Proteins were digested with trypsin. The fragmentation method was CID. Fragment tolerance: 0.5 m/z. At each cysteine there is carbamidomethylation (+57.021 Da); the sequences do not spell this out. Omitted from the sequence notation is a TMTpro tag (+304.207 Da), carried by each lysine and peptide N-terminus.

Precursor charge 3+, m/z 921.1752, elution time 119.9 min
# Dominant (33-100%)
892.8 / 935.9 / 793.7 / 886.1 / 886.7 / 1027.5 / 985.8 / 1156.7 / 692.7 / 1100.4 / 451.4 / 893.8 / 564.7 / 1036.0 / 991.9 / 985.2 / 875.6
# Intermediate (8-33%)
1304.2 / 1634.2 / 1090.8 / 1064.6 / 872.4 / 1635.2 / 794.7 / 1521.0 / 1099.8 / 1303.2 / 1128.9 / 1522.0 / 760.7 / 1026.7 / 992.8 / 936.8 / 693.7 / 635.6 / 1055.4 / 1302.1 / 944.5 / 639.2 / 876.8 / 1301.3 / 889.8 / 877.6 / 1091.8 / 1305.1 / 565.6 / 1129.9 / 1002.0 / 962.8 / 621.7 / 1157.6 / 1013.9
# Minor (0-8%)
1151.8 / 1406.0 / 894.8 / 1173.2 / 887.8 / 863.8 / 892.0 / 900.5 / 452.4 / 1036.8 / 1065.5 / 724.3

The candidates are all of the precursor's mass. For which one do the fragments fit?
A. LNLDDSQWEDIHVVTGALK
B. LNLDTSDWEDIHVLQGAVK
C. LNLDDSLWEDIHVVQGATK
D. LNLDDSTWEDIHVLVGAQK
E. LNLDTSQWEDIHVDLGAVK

LNLDDSQWEDIHVVTGALK, candidate A. For the b and y ions, the match counts are 24 for A, 6 for B, 7 for C, 10 for D and 5 for E.

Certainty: firm
Peak identities:
892.8	y6
935.9	b13^2
793.7	y5
886.1	b12^2
692.7	y4
451.4	y1
893.8	y6 isotope
564.7	y2
1036.0	b15^2
991.9	y7
985.2	b14^2
875.6	b5
1634.2	b11
1090.8	b7
1635.2	b11 isotope
794.7	y5 isotope
1521.0	b10
1099.8	b17^2
1128.9	y8
1522.0	b10 isotope
760.7	b4
1026.7	b15-H2O^2
992.8	y7 isotope
693.7	y4 isotope
635.6	y3
1055.4	b16-H2O^2
944.5	y14^2
639.2	b8^2
876.8	b5 isotope
1091.8	b7 isotope
565.6	y2 isotope
1129.9	y8 isotope
1002.0	y15^2
962.8	b6
621.7	y9^2
1406.0	b9
892.0	y13-H2O^2
452.4	y1 isotope